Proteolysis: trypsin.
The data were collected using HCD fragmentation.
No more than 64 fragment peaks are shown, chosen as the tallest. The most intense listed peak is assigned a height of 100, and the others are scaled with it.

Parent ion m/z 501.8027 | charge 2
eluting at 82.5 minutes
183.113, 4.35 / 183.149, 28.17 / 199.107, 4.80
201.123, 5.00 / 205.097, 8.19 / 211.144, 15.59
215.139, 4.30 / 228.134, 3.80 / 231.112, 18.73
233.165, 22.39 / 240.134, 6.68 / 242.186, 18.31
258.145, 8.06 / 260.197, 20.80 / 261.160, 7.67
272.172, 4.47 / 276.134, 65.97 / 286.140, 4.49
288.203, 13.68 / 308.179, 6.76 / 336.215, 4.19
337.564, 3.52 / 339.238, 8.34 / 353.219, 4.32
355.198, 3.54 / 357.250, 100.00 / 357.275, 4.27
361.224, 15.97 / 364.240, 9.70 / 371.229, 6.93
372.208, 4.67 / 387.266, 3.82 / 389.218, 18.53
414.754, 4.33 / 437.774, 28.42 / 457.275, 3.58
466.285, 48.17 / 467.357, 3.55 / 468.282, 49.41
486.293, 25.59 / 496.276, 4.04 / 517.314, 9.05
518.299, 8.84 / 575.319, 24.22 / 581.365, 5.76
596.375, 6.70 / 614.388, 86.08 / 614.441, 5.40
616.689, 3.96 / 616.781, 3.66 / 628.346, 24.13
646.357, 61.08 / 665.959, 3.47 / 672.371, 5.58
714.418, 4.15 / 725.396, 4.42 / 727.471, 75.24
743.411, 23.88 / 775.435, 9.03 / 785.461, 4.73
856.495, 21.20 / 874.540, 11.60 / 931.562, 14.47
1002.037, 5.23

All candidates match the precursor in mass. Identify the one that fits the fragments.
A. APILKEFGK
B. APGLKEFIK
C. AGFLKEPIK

C = AGFLKEPIK. Compare the matched b and y ions: 3 for A, 6 for B and 17 for C.

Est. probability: 99%
Ions assigned: internal PI-CO (183.149) | internal GF (205.097) | internal PI (211.144) | internal FL-CO (233.165) | internal KE-H2O (240.134) | y2-H2O (242.186) | internal KE (258.145) | y2 (260.197) | internal FL (261.160) | b3 (276.134) | y3-H2O (339.238) | internal LKE-H2O (353.219) | internal KEP (355.198) | y3 (357.250) | a4 (361.224) | y6²⁺ (364.240) | internal LKE (371.229) | b7²⁺ (372.208) | b4 (389.218) | y7²⁺ (437.774) | y8-H2O²⁺ (457.275) | y8²⁺ (466.285) | y4-H2O (468.282) | y4 (486.293) | b5 (517.314) | internal FLKE (518.299) | y5-H2O (596.375) | y5 (614.388) | b6-H2O (628.346) | b6 (646.357) | b7-H2O (725.396) | y6 (727.471) | b7 (743.411) | b8 (856.495) | y7 (874.540) | y8 (931.562)